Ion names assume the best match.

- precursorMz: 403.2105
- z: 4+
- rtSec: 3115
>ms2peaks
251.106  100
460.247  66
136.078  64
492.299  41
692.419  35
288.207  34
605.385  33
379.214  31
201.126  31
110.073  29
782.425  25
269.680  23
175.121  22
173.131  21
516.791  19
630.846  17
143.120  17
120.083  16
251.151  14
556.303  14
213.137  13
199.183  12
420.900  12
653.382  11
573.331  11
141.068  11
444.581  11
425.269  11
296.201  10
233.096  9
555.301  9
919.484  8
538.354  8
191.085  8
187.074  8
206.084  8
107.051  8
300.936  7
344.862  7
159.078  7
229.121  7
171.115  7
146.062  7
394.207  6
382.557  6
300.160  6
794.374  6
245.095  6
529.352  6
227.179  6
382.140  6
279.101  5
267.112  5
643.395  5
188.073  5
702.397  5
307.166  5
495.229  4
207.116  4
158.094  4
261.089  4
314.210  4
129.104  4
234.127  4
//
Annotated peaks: 175.121 = y1; 288.207 = y2; 425.269 = y3; 213.137 = y3^2; 538.354 = y4; 269.680 = y4^2; 653.382 = y5; 782.425 = y6; 919.484 = y7; 460.247 = y7^2; 307.166 = y7^3; 516.791 = y8^2; 344.862 = y8^3; 573.331 = y9^2; 382.557 = y9^3; 630.846 = y10^2; 420.900 = y10^3; 444.581 = y11^3; 279.101 = b2; 158.094 = y1-NH3; 261.089 = b2-H2O; 251.106 = a2; 159.078 = internal AD-CO; 187.074 = internal AD; 199.183 = internal LL-CO; 227.179 = internal LL; 229.121 = internal DL; 267.112 = internal HE; 300.160 = internal ADL; 382.140 = internal HED; 495.229 = internal LHED; 110.073 = immonium H; 136.078 = immonium Y
Peptide call: DYADLLHEDLHIR
Confidence: 0.99
Next best: none found
Formula: C71H108N20O23; Mass error: +14.4 ppm; Explained intensity: 60%; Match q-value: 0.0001; Source protein: Small ribosomal subunit protein uS3 (rpsC, A0A1D2KUI7); Organism: Brochothrix thermosphacta
Likely interfering peptide: LSIIFGR, charge 2, m/z 403.26; its peaks: 201.126 = b2; 314.210 = b3; 379.214 = y3; 492.299 = y4; 605.385 = y5; 692.419 = y6

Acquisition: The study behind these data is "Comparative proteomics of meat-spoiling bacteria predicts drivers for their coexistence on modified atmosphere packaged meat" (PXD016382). Recorded for this sample: material: bacterial cells; medium: meat simulation medium; time: exponential growth phase. Digestion protease: trypsin. MS2 spectra: HCD, acquired on Q Exactive HF-X.